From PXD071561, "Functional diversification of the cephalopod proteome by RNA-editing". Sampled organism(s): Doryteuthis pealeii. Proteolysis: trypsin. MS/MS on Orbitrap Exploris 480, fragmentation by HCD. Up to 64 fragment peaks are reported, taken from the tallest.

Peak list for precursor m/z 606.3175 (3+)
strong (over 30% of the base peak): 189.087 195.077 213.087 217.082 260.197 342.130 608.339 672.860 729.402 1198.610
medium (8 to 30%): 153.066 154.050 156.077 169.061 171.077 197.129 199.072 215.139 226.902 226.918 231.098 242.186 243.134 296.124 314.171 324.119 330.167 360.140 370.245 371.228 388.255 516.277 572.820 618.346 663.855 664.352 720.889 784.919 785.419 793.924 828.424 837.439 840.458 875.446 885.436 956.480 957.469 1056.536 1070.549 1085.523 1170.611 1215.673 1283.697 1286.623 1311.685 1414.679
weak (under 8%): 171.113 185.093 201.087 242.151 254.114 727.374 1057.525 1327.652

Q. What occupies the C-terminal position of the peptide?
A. Lysine, symbol K.

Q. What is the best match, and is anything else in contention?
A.
* [+42.0106]-TSELEALRQETEQLK (99%)

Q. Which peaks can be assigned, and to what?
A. {"260.197": "y2", "388.255": "y3", "618.346": "y5", "875.446": "y7", "516.277": "y8^2+", "572.820": "y9^2+", "1215.673": "y10", "608.339": "y10^2+", "672.860": "y11^2+", "729.402": "y12^2+", "793.924": "y13^2+", "837.439": "y14^2+", "231.098": "b2", "360.140": "b3", "1070.549": "b9", "242.186": "y2-18", "370.245": "y3-18", "371.228": "y3-17", "663.855": "y11-18^2+", "664.352": "y11-17^2+", "720.889": "y12-17^2+", "784.919": "y13-18^2+", "213.087": "b2-18", "342.130": "b3-18", "189.087": "internal SE-28", "199.072": "internal SE-18", "201.087": "internal EA", "215.139": "internal EL-28", "217.082": "internal SE", "242.151": "internal QL", "243.134": "internal EL", "314.171": "internal LEA", "330.167": "internal SEL", "785.419": "y13-18^2+ isotope"}

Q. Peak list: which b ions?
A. b2, b3 and b9.